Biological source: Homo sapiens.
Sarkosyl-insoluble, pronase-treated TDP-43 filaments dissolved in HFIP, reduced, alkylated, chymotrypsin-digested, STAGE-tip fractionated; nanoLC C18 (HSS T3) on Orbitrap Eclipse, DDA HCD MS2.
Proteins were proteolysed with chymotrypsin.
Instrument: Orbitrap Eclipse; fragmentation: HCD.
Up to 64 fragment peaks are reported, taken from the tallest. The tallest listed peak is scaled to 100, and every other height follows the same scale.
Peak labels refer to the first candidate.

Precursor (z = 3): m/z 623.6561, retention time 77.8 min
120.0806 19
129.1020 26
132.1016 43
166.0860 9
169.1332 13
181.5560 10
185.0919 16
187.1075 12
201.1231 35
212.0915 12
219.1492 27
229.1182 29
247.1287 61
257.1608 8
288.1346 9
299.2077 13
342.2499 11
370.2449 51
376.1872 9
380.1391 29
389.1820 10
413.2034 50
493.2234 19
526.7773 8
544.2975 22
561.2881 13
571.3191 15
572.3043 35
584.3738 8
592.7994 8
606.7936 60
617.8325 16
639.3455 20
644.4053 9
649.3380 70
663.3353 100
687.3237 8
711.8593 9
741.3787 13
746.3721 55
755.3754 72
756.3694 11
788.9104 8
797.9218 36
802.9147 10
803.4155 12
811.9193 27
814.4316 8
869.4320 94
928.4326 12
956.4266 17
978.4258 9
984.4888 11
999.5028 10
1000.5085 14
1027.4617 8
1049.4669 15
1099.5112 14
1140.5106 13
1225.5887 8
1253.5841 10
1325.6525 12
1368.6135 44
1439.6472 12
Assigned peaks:
132.10: y1 +L
247.13: y2 +D
544.30: y5 +PSL
299.21: b3 +KGI
370.24: b4 +A
639.35: b7 +PGD
526.78: b10++ +ERQ
606.79: b11++ +C(+57.02)
1325.65: b12 +L
663.34: b12++
711.86: b13++ +P
755.38: b14++ +S
811.92: b15++ +L
869.43: b16++ +D
229.12: y2-H2O
376.19: b8-NH3++
746.37: b14-H2O++
802.91: b15-H2O++
342.25: a4
185.09: internal PS
201.12: internal SL
413.20: internal PSLD
803.42: b15-H2O++ 13C
Ranking: {"KGIAPGDERQC(+57.02)LPSLDL": 0.99}
Mods: carbamidomethylation on C11; Elemental formula: C79H133N23O27S; Calculated mass: 1867.9462 Da; Error: +0.1 ppm; Protein: DNA-dependent protein kinase catalytic subunit (PRKDC, P78527); Stretches of unproven order: K1-I3, P5-D7, E8-Q10